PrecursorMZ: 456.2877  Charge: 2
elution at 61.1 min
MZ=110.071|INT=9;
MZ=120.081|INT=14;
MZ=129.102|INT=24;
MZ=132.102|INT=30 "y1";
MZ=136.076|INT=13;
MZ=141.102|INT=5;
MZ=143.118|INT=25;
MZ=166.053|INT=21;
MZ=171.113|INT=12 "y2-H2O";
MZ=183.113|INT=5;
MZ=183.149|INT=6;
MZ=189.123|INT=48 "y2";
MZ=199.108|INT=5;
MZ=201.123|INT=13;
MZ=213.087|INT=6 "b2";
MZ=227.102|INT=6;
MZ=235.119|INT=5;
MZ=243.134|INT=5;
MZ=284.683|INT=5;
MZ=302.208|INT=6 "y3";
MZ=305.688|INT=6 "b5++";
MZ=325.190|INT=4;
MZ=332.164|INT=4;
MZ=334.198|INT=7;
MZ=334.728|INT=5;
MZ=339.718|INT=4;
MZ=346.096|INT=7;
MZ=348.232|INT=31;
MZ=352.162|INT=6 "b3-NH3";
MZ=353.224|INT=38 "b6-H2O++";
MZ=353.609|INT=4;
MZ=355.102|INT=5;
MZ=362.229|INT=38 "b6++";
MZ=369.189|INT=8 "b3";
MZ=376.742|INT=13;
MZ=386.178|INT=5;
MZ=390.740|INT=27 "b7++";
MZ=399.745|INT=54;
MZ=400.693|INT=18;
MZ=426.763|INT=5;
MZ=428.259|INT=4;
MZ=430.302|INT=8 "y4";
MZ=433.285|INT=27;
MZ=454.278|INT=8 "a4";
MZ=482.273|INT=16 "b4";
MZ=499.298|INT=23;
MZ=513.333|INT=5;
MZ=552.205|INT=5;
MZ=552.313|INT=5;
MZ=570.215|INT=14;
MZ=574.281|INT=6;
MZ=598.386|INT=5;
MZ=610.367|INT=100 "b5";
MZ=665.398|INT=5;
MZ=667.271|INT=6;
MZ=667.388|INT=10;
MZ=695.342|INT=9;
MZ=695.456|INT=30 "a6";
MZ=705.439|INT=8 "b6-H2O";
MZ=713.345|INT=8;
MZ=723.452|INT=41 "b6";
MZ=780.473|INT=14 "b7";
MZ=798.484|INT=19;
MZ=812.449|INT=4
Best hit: [Gln->pyro-Glu]-QTRIKIGL
How sure: almost certain
Modifications: cyclisation to pyroglutamate on the N-terminus
Monoisotopic mass: 910.5600 Da
Precursor mass error: +0.9 ppm
Bonds covered: 6 of 7
Protein match: Pre-mRNA-processing-splicing factor 8 (PRPF8, Q6P2Q9)
Location: 1296-1303
Precursor neutral mass: 910.561 Da

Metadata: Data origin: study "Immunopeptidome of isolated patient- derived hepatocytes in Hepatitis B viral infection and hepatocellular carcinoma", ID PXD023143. The sample comes from Homo sapiens. The sample: extract: HLA-I bound peptides (immunoprecipitation). Keep in mind that nobody digested this sample with a protease before measuring it. Fragmentation: HCD; instrument: Orbitrap Fusion Lumos.